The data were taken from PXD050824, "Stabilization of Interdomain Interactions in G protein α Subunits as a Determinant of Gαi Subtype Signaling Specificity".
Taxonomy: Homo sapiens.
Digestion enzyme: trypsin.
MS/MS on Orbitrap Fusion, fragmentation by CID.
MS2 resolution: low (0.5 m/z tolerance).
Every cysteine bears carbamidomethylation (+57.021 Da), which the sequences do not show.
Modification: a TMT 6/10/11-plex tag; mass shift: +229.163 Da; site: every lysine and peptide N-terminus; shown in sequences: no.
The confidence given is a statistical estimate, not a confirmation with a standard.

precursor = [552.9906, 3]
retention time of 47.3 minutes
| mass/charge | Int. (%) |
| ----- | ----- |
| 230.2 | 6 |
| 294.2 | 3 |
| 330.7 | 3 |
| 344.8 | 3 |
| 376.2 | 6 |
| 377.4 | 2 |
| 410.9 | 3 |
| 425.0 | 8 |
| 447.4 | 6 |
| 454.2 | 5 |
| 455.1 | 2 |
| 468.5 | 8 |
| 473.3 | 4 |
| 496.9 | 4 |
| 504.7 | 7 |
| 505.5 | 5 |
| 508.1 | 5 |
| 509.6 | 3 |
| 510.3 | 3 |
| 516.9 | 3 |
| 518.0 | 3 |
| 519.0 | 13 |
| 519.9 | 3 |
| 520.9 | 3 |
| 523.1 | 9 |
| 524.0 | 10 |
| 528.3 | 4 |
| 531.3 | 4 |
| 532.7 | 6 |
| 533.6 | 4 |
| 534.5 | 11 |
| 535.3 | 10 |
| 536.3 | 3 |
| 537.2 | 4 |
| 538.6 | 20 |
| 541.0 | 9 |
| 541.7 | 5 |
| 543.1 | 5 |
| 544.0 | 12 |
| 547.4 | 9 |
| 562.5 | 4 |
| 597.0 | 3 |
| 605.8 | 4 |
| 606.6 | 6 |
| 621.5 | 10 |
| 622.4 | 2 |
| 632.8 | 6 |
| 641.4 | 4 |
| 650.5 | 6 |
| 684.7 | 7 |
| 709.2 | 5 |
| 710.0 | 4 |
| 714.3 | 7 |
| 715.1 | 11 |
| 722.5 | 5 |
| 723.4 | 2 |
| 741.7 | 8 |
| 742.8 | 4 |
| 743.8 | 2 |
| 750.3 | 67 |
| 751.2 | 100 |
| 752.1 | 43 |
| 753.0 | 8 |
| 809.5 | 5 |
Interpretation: KTCSTSSAK - firm
Modifications: only the fixed ones
Chemical formula: C61[13C]12H128N15[15N]3O22S
Precursor error: +0.9 ppm
Intensity explained: 11%
Bond coverage: 5 of 8
Protein: Arf-GAP with SH3 domain, ANK repeat and PH domain-containing protein 1 (ASAP1, Q9ULH1)
Fragment ions:
- 447.4: y2
- 519.0: b5++
- 534.5: y3
- 547.4: p-H2O+++
- 621.5: y4
- 622.4: y4 iso1
- 722.5: y5
- 723.4: y5 iso1
- 809.5: y6